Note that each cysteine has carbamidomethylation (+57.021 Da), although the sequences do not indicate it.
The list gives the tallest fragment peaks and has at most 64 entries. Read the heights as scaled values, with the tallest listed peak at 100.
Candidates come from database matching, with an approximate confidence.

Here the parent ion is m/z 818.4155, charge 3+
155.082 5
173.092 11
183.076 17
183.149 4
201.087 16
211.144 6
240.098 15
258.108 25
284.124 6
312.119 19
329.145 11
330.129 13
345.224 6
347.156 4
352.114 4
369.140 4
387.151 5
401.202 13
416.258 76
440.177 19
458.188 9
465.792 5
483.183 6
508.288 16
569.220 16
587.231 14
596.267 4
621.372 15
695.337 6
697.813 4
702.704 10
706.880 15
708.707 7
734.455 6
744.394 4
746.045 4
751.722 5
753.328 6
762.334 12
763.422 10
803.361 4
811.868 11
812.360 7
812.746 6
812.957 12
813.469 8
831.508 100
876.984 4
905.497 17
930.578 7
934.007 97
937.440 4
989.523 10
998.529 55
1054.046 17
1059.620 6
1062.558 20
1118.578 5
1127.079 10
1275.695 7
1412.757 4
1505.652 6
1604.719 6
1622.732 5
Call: EAEQEGGQVLHSEEVPLLYLGR
Conf.: 0.99
Modified residues: none; Molecular formula: C107H169N29O37; Explained intensity: 90%; Bond coverage: 17 of 21; Measured neutral mass: 2452.225 Da; Stretches of unproven order: E1-A2, S12-E13, L20-R22
Peak identities: {"a2": 173.092, "b2-H2O": 183.076, "internal PL-CO": 183.149, "b2": 201.087, "internal PL": 211.144, "internal EQ-H2O": 240.098, "internal EQ": 258.108, "b3-H2O": 312.119, "internal AEQ": 329.145, "b3": 330.129, "y3": 345.224, "internal EQE-H2O": 369.140, "internal EQE": 387.151, "y7²⁺": 416.258, "b4-H2O": 440.177, "b4": 458.188, "y8²⁺": 465.792, "internal HSEE": 483.183, "y4": 508.288, "b5-H2O": 569.220, "b5": 587.231, "y5": 621.372, "b13²⁺": 697.813, "y12²⁺": 706.880, "y19³⁺": 708.707, "y6": 734.455, "y20³⁺": 751.722, "b14-H2O²⁺": 753.328, "b14²⁺": 762.334, "y13²⁺": 763.422, "b15-NH3²⁺": 803.361, "b15²⁺": 811.868, "precursor-NH3³⁺": 812.746, "y14²⁺": 812.957, "y7": 831.508, "y15²⁺": 876.984, "y16²⁺": 905.497, "y8": 930.578, "y17²⁺": 934.007, "y18-H2O²⁺": 989.523, "y18²⁺": 998.529, "y19-NH3²⁺": 1054.046, "y9": 1059.620, "y19²⁺": 1062.558, "y20²⁺": 1127.079, "y11": 1275.695, "y12": 1412.757, "b14-H2O": 1505.652, "b15-H2O": 1604.719, "b15": 1622.732}

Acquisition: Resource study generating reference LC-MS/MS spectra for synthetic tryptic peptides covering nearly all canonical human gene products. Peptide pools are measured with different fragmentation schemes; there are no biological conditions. Sample details: run type: standard. For these spectra the fragmentation method was HCD. Sample: chemically synthesised peptides.